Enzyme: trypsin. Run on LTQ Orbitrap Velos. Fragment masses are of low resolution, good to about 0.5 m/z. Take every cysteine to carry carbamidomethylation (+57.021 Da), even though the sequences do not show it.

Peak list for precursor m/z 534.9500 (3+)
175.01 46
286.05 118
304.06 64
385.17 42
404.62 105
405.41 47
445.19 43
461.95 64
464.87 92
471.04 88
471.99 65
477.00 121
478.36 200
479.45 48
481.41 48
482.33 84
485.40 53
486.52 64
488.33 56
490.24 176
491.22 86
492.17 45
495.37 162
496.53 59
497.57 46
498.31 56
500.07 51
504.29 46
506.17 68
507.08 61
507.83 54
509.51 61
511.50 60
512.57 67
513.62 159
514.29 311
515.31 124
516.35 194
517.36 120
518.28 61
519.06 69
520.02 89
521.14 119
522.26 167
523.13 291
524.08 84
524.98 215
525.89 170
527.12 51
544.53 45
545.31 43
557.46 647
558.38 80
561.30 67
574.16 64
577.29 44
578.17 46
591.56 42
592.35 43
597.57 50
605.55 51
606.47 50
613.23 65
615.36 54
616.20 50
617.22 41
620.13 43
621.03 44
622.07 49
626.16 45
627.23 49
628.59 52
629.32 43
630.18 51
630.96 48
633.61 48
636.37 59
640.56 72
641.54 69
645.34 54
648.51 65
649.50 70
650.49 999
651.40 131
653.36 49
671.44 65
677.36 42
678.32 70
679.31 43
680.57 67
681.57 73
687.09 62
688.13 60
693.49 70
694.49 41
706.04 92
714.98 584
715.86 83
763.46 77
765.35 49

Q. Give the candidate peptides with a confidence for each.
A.
#1 SSEWSAFGIRPPLR (0.99)

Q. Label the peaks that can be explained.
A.
mz,ion
385.17,y_3
482.33,y_4
404.62,y_7^2
478.36,y_8^2
514.29,y_9^2
557.46,y_10^2
650.49,y_11^2
304.06,b_3
490.24,b_4
577.29,b_5
286.05,b_3-18
706.04,b_13-18^2 or y_12-18^2
714.98,y_12^2 or b_13^2

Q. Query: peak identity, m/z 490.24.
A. The peak at m/z 490.24 belongs to b_4, i.e. the first 4 residues (SSEW), charge 1+.